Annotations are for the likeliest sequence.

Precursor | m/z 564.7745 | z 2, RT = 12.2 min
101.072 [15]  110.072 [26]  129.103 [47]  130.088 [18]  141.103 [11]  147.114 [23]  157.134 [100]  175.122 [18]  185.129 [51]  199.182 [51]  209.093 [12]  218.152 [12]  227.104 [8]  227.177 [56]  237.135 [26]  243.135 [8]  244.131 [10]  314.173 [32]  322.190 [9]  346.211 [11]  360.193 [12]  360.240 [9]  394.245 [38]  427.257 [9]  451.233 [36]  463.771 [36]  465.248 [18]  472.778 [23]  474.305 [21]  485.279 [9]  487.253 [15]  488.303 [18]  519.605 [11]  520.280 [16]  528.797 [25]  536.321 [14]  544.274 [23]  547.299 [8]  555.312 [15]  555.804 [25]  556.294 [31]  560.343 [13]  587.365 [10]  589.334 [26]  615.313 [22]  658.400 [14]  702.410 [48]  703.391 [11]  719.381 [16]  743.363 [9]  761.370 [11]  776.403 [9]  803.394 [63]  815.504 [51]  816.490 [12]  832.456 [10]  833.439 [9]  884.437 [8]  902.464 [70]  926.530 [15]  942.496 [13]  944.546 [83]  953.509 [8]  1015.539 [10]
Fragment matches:
- y1, 147.114
- y6, 719.381
- y6++, 360.193
- y7, 776.403
- b2, 209.093
- y1-H2O, 129.103
- y1-NH3, 130.088
- y10-CH4SO, 953.509
- imm. Q, 101.072
Sequences that fit: {"[-17.0265]-QPSGGPTM[+15.9949]NIK": "90%"}
Molecular formula: C47H77N13O17S | Share of listed intensity explained: 11% | Backbone bonds with an ion: 4 of 10 | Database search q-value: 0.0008 | From protein: Formate--tetrahydrofolate ligase (fhs, A0A8S0VVP6) | Location: 103-113 | Taxon: Acididesulfobacillus acetoxydans | Neutral mass: 1127.534 Da | Residues the ladder does not order: Q1-P2, S3-G4, P6-I10
Looks chimeric with: AIEIIDKGAAK/2 at m/z 564.84, with b2 185.129, y2 218.152, b3 314.173, y4 346.211, b4 427.257, y5 474.305, y6 589.334, y8 815.504, y9 944.546

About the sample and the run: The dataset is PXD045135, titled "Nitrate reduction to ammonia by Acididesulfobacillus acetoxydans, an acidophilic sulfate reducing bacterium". Derived from Acididesulfobacillus acetoxydans. The sample: strain: DSM 29876; material: cells; medium: anoxic basal medium with glycerol and yeast extract; time: mid-exponential phase; treatment: sulfate as electron acceptor (20 mM sulfate). Cleaved with trypsin. Fragment spectra were generated by HCD and measured on Orbitrap Exploris 480.